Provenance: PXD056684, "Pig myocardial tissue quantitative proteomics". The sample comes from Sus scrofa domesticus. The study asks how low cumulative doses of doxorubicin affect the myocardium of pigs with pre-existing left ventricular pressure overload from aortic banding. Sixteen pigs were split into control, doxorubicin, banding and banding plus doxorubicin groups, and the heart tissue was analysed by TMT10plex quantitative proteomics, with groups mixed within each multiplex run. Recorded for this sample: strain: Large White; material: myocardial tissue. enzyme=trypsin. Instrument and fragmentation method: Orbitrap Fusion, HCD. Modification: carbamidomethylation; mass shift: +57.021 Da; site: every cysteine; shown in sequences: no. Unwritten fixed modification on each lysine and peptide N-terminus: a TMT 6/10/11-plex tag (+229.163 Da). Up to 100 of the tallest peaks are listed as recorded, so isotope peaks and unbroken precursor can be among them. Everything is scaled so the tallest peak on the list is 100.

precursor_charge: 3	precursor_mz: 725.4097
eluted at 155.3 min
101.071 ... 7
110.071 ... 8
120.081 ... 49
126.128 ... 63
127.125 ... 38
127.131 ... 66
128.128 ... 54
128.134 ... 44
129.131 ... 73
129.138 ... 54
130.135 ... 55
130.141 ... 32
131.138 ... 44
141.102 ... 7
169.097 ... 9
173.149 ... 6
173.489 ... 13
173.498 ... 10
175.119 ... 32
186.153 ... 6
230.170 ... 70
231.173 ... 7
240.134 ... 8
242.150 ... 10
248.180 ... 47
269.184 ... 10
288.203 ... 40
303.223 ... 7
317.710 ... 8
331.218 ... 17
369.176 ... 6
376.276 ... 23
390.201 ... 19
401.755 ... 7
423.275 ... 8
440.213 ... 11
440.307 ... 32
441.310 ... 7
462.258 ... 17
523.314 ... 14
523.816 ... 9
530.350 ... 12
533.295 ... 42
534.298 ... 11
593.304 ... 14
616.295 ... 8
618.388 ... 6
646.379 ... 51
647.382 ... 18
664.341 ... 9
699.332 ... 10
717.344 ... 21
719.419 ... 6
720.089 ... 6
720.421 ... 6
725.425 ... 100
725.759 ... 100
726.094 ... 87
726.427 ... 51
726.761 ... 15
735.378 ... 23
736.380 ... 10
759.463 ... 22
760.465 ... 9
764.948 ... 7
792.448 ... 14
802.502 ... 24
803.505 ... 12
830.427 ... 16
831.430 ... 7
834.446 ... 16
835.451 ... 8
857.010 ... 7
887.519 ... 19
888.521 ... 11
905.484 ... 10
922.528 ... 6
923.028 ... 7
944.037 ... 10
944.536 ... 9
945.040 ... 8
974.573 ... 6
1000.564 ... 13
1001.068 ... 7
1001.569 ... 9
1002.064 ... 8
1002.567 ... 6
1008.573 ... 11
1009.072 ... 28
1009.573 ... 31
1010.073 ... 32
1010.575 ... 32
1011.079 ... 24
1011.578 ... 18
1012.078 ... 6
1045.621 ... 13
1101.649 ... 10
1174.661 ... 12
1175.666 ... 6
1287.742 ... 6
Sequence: PLPPPAIEGPAAVAAPAYSR
Match confidence: secure
Alternatives: n/a
Mods: only the fixed ones
Bonds covered: 9 of 19
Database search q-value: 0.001
Neutral mass: 2173.207 Da
Matched peaks: reporter ion 126.128, reporter ion 127.125, reporter ion 127.131, reporter ion 128.128, reporter ion 128.134, reporter ion 129.131, reporter ion 129.138, reporter ion 130.135, reporter ion 130.141, reporter ion 131.138, y1+ 175.119, cleaved tag 230.170, cleaved tag iso1 231.173, b2+ 440.307, b2+ iso1 441.310, y5+ 593.304, y6+ 664.341, y7+ 735.378, y7+ iso1 736.380, b6+ 802.502, b6+ iso1 803.505, y8+ 834.446, y8+ iso1 835.451, y9+ 905.484, b9+ 1101.649